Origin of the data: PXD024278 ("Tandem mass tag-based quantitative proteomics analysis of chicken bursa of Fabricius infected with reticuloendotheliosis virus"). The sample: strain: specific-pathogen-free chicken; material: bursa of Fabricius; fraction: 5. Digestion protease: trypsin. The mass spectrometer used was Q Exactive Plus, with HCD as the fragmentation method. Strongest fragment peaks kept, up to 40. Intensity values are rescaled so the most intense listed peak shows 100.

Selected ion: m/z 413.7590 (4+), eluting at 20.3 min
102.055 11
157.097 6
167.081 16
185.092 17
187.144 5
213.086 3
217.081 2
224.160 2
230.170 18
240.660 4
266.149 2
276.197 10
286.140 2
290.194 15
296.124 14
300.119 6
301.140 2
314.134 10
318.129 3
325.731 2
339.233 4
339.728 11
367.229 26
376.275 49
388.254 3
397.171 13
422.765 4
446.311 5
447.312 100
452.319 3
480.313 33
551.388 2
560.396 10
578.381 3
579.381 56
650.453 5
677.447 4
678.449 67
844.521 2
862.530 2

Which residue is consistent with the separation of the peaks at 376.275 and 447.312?
Delta = 71.037; match: alanine (A) (residue mass 71.037).

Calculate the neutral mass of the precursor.
Result 1651.007 Da; calc: (m/z − 1.00728) × 4.

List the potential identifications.
(tmt)-HIVVPSETIAK(tmt), probability 99%

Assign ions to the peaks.
  102.055 Imm-E
  157.097 int. PS-CO
  167.081 int. PS-H2O
  185.092 int. PS
  217.081 int. SE
  224.160 y2++
  230.170 cleaved tag
  240.660 b2++
  290.194 b3++
  296.124 int. PSE-H2O
  300.119 int. SET-H2O
  314.134 int. PSE
  318.129 int. SET
  339.233 a1
  339.728 b4++
  367.229 b1
  376.275 y1
  388.254 b5++
  422.765 b6-H2O++
  447.312 y2
  452.319 a2
  480.313 b2
  551.388 a3
  560.396 y3
  579.381 b3
  650.453 a4
  678.449 b4
  844.521 b6-H2O
  862.530 b6

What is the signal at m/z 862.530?
m/z 862.530 represents b6, namely the first 6 residues (HIVVPS), charge 1+.